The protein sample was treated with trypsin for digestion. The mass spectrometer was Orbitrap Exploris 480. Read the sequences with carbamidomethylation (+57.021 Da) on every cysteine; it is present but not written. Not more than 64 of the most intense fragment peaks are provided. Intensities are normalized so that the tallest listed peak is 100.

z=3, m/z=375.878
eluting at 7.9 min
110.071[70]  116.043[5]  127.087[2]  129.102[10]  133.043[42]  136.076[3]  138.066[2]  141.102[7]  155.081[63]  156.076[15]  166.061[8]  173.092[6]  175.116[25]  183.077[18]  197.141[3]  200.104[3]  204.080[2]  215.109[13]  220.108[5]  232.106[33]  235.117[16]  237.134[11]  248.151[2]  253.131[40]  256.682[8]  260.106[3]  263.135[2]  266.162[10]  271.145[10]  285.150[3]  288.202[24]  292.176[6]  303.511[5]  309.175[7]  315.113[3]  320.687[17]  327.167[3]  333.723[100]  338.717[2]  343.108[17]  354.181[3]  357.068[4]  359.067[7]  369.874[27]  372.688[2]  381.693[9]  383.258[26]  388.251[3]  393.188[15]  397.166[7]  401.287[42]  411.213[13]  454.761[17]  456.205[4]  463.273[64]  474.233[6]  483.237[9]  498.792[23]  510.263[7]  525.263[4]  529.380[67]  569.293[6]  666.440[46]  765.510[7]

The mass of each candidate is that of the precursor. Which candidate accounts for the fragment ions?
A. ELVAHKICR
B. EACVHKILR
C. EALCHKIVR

It's B: EACVHKILR. Matching b and y ions: 2 for A, 10 for B and 3 for C.

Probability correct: 99%
Matched peaks: 110.071 -> H immonium; 133.043 -> C(cam) immonium; 173.092 -> a2; 175.116 -> y1; 183.077 -> b2-H2O; 237.134 -> internal VH; 256.682 -> y4-NH3^2; 260.106 -> internal CV; 266.162 -> internal HK; 288.202 -> y2; 333.723 -> y5^2; 343.108 -> b3-H2O; 369.874 -> precursor-H2O^3; 383.258 -> y6^2; 397.166 -> internal CVH; 401.287 -> y3; 454.761 -> y7-NH3^2; 463.273 -> y7^2; 498.792 -> y8^2; 525.263 -> internal CVHK; 529.380 -> y4; 666.440 -> y5; 765.510 -> y6